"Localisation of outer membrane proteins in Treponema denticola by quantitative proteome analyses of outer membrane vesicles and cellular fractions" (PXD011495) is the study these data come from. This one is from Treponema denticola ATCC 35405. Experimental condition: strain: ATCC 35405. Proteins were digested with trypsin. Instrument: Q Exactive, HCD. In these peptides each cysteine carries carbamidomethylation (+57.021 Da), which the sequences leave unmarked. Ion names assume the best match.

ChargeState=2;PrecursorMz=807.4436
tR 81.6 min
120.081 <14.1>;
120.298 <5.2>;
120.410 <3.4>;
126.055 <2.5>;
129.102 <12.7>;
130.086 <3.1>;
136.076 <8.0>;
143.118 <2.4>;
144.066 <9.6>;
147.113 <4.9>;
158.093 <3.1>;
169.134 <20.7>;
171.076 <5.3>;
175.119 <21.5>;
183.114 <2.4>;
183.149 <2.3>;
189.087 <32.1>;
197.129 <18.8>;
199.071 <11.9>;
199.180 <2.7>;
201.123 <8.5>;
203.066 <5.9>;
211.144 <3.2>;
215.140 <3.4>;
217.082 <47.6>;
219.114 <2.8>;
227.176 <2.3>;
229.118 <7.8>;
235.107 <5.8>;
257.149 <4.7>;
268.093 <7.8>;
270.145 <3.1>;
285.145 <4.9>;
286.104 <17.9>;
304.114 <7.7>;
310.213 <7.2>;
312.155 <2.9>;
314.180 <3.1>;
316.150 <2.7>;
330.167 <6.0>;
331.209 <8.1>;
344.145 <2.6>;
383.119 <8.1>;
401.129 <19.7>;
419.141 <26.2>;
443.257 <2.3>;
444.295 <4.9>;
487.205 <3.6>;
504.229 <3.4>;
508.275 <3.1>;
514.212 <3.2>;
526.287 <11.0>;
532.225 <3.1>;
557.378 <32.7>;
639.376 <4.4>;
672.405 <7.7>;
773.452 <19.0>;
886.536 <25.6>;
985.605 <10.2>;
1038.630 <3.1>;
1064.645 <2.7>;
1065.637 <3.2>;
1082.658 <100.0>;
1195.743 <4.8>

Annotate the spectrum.
175.119: y1 | 331.209: y3 | 444.295: y4 | 557.378: y5 | 672.405: y6 | 773.452: y7 | 886.536: y8 | 985.605: y9 | 1082.658: y10 | 1195.743: y11 | 217.082: b2 | 304.114: b3 | 419.141: b4 | 532.225: b5 | 158.093: y1-NH3 | 314.180: y3-NH3 | 1064.645: y10-H2O | 1065.637: y10-NH3 | 199.071: b2-H2O | 286.104: b3-H2O | 401.129: b4-H2O | 514.212: b5-H2O | 189.087: a2 | 504.229: a5 | 169.134: int. PV-CO | 183.149: int. LP-CO | 197.129: int. PV | 199.180: int. IL-CO | 201.123: int. DL-CO | 203.066: int. SD | 211.144: int. LP | 215.140: int. LT | 227.176: int. IL | 229.118: int. DL | 310.213: int. LPV | 312.155: int. LTD-H2O | 316.150: int. SDL | 330.167: int. LTD | 526.287: int. PVLTD | 639.376: int. PVLTDI

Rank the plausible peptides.
1) DTSDLPVLTDILGVR - confident, 99%

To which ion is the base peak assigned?
That peak, m/z 1082.658, is y10: the last 10 residues (PVLTDILGVR), charge 1+.